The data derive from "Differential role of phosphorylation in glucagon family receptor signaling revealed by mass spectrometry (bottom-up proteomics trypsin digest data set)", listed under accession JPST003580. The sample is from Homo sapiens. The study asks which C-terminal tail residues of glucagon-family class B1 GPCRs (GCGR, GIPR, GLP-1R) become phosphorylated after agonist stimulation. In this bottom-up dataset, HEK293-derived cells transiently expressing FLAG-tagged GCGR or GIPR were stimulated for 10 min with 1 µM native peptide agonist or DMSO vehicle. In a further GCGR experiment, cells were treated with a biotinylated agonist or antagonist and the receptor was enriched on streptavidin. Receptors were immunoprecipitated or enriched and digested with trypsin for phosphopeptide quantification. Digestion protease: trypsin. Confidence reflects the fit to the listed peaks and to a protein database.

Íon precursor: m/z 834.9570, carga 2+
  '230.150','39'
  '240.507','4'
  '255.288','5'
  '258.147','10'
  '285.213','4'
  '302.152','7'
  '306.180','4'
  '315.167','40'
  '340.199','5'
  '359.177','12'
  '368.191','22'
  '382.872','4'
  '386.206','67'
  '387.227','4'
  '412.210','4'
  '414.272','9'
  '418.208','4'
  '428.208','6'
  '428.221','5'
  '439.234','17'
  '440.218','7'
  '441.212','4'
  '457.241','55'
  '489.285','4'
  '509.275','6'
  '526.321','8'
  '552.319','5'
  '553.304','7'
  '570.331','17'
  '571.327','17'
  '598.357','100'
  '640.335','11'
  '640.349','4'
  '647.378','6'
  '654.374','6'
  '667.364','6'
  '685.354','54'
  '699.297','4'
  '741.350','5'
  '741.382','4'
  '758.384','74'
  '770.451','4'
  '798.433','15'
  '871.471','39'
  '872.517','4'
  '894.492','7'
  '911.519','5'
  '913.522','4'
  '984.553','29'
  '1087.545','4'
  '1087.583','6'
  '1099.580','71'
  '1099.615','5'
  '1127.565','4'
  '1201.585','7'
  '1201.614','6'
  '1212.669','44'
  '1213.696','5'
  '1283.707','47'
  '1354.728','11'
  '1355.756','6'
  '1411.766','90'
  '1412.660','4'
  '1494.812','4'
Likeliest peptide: [Carbamidomethyl]-TVGAALDILC[Carbamidomethyl]PSGPIK
Estimated probability: 0.60
Other possibilities: none found
Neutral mass: 1667.899 Da
Peaks accounted for:
230.150	a2
258.147	b2
315.167	b3
368.191	b4-H2O
386.206	b4
414.272	y4
439.234	b5-H2O
457.241	b5
552.319	b6-H2O
570.331	b6
598.357	y6
685.354	b7
741.350	y7-NH3
758.384	y7
798.433	b8
871.471	y8
911.519	b9
984.553	y9
1099.580	y10
1212.669	y11
1283.707	y12
1354.728	y13
1411.766	y14